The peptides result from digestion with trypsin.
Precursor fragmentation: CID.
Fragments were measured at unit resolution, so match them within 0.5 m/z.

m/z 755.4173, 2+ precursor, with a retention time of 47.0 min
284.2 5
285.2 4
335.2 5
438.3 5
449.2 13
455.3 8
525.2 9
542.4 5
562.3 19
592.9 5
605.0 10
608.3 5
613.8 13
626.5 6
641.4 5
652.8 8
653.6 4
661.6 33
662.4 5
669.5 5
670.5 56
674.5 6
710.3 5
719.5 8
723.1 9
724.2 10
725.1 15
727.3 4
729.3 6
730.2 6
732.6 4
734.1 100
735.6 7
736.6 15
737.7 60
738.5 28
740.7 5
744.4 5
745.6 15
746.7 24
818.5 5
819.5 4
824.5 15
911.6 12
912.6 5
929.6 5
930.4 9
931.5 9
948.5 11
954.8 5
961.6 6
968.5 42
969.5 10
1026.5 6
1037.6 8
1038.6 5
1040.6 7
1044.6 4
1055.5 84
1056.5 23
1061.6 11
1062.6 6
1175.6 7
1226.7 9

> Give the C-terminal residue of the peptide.
Lysine (K).

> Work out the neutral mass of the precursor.
1508.820 Da; that is (m/z − 1.00728) times 2.

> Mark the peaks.
335.2 (y3); 449.2 (y4); 562.3 (y5); 824.5 (y7); 911.6 (y8); 968.5 (y9); 1055.5 (y10); 1226.7 (y11); 613.8 (y11^2+); 670.5 (y12^2+); 284.2 (b3); 455.3 (b4); 542.4 (b5); 948.5 (b9); 1061.6 (b10); 1175.6 (b11); 1037.6 (y10-H2O); 605.0 (y11-H2O^2+); 438.3 (b4-NH3); 525.2 (b5-NH3); 930.4 (b9-H2O); 1044.6 (b10-NH3); 661.6 (y6 or y12-H2O^2+); 746.7 (parent-H2O^2+); 912.6 (y8 isotope); 969.5 (y9 isotope); 1056.5 (y10 isotope); 1062.6 (b10 isotope)

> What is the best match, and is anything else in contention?
GILK(carb)SGSYVLNSTK (high)

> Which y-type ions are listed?
y3, y4, y5, y7, y8, y9, y10, y11 and y12.

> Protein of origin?
Elongation factor G (fusA, A0A1M5ZRX4, Butyrivibrio fibrisolvens), residues 344 to 357.

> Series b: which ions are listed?
b3, b4, b5, b9, b10 and b11.